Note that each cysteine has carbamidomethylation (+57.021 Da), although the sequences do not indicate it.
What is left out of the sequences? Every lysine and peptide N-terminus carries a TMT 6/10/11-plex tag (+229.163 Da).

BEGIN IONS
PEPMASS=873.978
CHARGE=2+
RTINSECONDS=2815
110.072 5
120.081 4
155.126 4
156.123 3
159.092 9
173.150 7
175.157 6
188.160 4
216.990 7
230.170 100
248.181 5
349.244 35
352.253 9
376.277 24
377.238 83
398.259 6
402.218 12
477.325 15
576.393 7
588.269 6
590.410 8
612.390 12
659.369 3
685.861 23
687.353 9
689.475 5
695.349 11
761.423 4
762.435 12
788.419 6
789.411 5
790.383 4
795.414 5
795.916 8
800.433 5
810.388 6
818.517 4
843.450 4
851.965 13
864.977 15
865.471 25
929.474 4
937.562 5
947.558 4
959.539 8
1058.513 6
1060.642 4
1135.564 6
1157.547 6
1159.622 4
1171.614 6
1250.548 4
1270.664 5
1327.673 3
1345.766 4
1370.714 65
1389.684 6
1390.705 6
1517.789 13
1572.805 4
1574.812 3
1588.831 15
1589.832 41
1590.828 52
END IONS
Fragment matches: 376.277 [y1 +K], 477.325 [y2 +T], 590.410 [y3 +I], 959.539 [y6 +FAE[Cation:Na]], 1159.622 [y8 +AE], 1370.714 [y10 +PN], 685.861 [y10(2+)], 377.238 [b1 +F], 659.369 [b4 +PNA], 788.419 [b5 +E], 1157.547 [b8 +FAE[Cation:Na]], 349.244 [a1], 864.977 [prec-18(2+)], 865.471 [prec-17(2+)], 120.081 [immonium F], 230.170 [tag ion]
Ranked matches: {"FPNAEFAEITK with a sodium ion in place of a proton (+21.982 Da) (unlocalised)": 0.90}
Taxon: Rattus norvegicus
Observed mass: 1745.941 Da

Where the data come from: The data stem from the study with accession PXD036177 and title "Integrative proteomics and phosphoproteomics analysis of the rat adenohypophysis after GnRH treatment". Sample source (organism): Rattus norvegicus. Sample details: material: adenohypophysis; multiplexed conditions: negative control and GnRH (gonadorelin) treated. Proteolysis: trypsin. Acquisition: HCD on Q Exactive HF.